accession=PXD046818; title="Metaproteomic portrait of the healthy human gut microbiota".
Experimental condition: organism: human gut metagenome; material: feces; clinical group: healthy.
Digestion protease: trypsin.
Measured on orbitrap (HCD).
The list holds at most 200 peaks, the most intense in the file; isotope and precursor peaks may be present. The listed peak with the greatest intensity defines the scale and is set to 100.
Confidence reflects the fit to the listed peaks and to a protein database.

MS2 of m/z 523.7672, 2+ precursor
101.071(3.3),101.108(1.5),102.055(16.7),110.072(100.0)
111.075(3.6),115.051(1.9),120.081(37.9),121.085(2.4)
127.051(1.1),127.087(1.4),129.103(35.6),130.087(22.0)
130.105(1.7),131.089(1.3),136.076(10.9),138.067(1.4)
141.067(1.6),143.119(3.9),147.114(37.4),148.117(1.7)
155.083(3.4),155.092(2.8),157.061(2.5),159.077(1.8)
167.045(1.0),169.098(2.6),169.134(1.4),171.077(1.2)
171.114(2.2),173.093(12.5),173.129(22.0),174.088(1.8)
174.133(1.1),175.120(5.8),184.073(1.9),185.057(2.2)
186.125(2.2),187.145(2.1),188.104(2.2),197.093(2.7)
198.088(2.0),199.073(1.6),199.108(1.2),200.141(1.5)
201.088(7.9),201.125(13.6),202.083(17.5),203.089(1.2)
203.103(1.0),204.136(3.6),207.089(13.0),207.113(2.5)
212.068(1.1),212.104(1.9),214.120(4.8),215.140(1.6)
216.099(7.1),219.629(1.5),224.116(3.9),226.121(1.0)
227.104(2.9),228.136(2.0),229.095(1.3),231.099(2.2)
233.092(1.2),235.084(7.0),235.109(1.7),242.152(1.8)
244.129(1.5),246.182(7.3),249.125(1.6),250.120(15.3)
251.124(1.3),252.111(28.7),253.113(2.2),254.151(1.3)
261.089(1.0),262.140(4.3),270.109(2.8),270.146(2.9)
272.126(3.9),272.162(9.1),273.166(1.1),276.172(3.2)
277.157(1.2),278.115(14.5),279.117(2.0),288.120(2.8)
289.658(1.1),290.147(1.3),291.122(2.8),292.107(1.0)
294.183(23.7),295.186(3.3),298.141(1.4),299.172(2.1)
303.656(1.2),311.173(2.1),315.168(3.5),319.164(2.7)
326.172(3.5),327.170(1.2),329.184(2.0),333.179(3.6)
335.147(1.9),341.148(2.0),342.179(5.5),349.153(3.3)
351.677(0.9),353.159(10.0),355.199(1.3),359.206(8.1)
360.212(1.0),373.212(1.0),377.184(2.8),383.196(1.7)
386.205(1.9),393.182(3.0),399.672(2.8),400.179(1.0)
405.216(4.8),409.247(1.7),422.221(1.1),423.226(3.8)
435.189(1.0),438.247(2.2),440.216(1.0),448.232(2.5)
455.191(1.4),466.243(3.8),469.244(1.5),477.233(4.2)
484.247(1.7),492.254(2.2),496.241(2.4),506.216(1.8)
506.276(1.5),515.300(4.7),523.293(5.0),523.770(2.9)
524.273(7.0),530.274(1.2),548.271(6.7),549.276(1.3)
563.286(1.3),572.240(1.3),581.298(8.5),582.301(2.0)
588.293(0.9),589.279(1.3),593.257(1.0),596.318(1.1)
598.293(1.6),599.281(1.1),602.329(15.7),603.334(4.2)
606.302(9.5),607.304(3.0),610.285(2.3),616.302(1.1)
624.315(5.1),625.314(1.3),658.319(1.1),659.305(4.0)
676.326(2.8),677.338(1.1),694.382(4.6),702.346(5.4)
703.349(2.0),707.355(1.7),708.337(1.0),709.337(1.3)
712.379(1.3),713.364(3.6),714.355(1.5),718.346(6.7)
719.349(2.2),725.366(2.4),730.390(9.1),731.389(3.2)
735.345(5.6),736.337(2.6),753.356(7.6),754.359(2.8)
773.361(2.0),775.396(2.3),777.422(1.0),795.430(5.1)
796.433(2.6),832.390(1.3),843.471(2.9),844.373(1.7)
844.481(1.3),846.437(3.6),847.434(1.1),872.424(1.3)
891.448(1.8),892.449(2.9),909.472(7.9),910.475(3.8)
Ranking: {"HNTLGTEFK": "99%"}
Modified residues: none | Calculated mass: 1045.5193 Da | Error: +0.6 ppm | Explained intensity: 55% | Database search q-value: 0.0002 | Precursor neutral mass: 1045.520 Da
Assigned peaks: 101.108 -> imm(K) | 102.055 -> imm(E) | 110.072 -> imm(H) | 111.075 -> imm(H)+i | 120.081 -> imm(F) | 121.085 -> imm(F)+i | 129.103 -> y1-H2O | 130.087 -> y1-NH3 | 130.105 -> y1-H2O+i | 131.089 -> y1-NH3+i | 141.067 -> GT-H2O internal | 143.119 -> LG-CO internal | 147.114 -> y1 | 148.117 -> y1+i | 159.077 -> GT internal | 171.114 -> LG internal | 187.145 -> TL-CO internal | 188.104 -> NT-CO internal | 198.088 -> NT-H2O internal | 203.103 -> TE-CO internal | 215.140 -> TL internal | 216.099 -> NT internal | 224.116 -> a2 | 231.099 -> TE internal | 235.084 -> b2-NH3 | 252.111 -> b2 | 253.113 -> b2+i | 254.151 -> TLG-H2O internal | 262.140 -> b5^2 | 270.109 -> GTE-H2O internal | 272.162 -> TLG internal | 273.166 -> TLG internal+i | 276.172 -> y2-H2O | 277.157 -> y2-NH3 | 288.120 -> GTE internal | 294.183 -> y2 | 295.186 -> y2+i | 303.656 -> b6-H2O^2 | 311.173 -> NTL-H2O internal | 329.184 -> NTL internal | 335.147 -> b3-H2O | 353.159 -> b3 | 373.212 -> TLGT internal | 377.184 -> b7^2 | 386.205 -> NTLG internal | 405.216 -> y3-H2O | 423.226 -> y3 | 435.189 -> GTEF internal | 438.247 -> a4 | 448.232 -> b4-H2O | 466.243 -> b4 | 523.770 -> precursor^2 | 563.286 -> y5-H2O | 581.298 -> y5 | 582.301 -> y5+i | 596.318 -> a6 | 606.302 -> b6-H2O | 607.304 -> b6-H2O+i | 624.315 -> b6 | 625.314 -> b6+i | 694.382 -> y6 | 725.366 -> a7 | 735.345 -> b7-H2O | 736.337 -> b7-NH3 | 753.356 -> b7 | 754.359 -> b7+i | 777.422 -> y7-H2O | 795.430 -> y7 | 796.433 -> y7+i | 892.449 -> y8-NH3 | 909.472 -> y8 | 910.475 -> y8+i